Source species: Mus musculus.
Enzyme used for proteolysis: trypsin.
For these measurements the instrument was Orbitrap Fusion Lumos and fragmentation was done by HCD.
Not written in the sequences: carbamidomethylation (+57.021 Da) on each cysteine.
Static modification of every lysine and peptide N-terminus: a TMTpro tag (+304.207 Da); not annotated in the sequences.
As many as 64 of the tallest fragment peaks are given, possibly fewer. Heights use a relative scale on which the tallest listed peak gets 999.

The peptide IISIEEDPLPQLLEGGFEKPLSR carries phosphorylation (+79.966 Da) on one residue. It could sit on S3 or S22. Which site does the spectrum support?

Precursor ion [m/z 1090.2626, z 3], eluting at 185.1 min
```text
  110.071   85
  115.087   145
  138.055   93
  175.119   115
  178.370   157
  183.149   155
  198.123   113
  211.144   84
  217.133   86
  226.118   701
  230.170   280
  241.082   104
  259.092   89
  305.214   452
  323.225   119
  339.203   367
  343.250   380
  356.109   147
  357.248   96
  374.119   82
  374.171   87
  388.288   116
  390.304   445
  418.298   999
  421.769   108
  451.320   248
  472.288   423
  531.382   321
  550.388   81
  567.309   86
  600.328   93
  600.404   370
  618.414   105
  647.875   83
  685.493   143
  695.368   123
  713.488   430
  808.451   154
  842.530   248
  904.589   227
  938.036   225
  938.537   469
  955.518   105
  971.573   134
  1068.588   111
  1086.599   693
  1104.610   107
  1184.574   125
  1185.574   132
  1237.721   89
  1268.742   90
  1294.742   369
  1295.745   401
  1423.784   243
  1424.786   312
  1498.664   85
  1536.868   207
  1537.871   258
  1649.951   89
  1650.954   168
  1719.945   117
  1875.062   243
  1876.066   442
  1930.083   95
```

The site is S3: IIS[+79.9663]IEEDPLPQLLEGGFEKPLSR. Looking at y4+ at 472.288, y9+ at 1294.742 and y10+ at 1423.784, the match is with S3, not with S22.

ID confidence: 99%
Assigned peaks: [(418.298, "b1+"), (226.118, "internal-PQ"), (1086.599, "b7-H3PO4+"), (938.537, "y14++ M+1"), (305.214, "whole tag"), (390.304, "a1+"), (1876.066, "y14+ M+1"), (713.488, "b4-H3PO4+"), (472.288, "y4+"), (1295.745, "y9+ M+1"), (600.404, "b3-H3PO4+"), (1294.742, "y9+"), (339.203, "internal-LPQ"), (531.382, "b2+"), (1424.786, "y10+ M+1"), (1537.871, "y11+ M+1"), (842.530, "b5-H3PO4+"), (1423.784, "y10+"), (1875.062, "y14+"), (904.589, "y5+"), (938.036, "y14++"), (1536.868, "y11+"), (1650.954, "y12+ M+1"), (183.149, "internal-PL-CO"), (356.109, "internal-EED-H2O"), (971.573, "b6-H3PO4+"), (1185.574, "b7+ M+1"), (1184.574, "b7+"), (175.119, "y1+"), (198.123, "internal-PQ-CO"), (241.082, "internal-EE-H2O"), (1649.951, "y12+"), (259.092, "internal-EE"), (1237.721, "y8+"), (211.144, "internal-PL"), (647.875, "y9++"), (374.119, "internal-EED")]